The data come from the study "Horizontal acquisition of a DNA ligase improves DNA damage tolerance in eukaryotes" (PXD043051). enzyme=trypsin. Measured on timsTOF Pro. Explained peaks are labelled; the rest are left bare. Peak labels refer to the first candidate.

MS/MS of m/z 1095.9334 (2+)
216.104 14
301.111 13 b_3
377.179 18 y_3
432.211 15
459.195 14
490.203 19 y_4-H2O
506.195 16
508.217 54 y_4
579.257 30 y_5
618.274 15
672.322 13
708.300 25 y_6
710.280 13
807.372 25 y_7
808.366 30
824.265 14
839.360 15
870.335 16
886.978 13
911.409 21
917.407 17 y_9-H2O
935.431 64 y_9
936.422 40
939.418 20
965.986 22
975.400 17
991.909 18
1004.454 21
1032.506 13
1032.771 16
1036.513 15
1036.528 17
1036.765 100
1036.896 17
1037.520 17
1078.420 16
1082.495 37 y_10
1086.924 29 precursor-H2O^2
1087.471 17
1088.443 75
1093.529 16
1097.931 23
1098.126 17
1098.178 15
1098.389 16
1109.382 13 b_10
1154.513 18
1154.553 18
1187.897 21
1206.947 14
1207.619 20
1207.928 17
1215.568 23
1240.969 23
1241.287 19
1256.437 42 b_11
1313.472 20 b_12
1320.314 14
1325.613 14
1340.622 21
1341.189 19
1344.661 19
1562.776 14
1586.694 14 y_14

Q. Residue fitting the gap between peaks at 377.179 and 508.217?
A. Subtraction gives 131.038, which matches the residue mass of methionine (M) (131.040).

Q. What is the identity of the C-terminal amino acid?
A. Arginine, symbol R.

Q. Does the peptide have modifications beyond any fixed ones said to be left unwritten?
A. Yes, it carries carbamidomethylation on C5 and carbamidomethylation on C8.

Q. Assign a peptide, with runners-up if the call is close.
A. DQGSC[Carbamidomethyl]GSC[Carbamidomethyl]WAFGAVEAMSDR [0.99]